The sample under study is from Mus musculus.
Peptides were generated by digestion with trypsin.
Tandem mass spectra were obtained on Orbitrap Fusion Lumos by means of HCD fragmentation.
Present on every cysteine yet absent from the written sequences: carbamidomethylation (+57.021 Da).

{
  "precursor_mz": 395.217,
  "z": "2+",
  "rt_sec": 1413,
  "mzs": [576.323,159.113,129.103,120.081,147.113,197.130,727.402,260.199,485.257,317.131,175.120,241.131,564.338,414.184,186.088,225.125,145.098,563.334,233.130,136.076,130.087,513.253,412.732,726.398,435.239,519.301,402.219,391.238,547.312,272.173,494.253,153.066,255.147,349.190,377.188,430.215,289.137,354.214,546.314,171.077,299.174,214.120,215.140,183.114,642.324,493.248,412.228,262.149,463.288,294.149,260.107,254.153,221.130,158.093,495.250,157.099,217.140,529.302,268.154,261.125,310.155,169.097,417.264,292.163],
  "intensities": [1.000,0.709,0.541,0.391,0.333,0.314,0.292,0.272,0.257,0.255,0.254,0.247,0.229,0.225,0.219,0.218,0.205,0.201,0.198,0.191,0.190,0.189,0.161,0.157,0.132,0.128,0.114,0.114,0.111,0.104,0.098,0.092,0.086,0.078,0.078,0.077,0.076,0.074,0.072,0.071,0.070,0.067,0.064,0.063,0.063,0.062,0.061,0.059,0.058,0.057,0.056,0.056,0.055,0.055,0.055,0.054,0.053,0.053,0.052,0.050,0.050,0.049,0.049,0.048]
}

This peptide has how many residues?
Residues: 9.

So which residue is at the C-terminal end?
Lysine (K)

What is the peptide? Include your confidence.
GGVGGAMLK
ID confidence: highly likely

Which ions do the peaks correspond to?
y1-H2O 129.103 | y1-NH3 130.087 | y1 147.113 | internal GGA 186.088 | b3 214.120 | internal GAM 260.107 | y2 260.199 | b5-H2O 310.155 | internal GGAM 317.131 | y3 391.238 | y5 519.301 | y6 576.323

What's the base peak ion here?
The signal at m/z 576.323 corresponds to y6, namely the last 6 residues (GGAMLK), charge 1+.

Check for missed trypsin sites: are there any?
It has none.

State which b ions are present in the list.
b3.

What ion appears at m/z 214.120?
The annotation at m/z 214.120 is b3, which stands for the first 3 residues (GGV), charge 1+.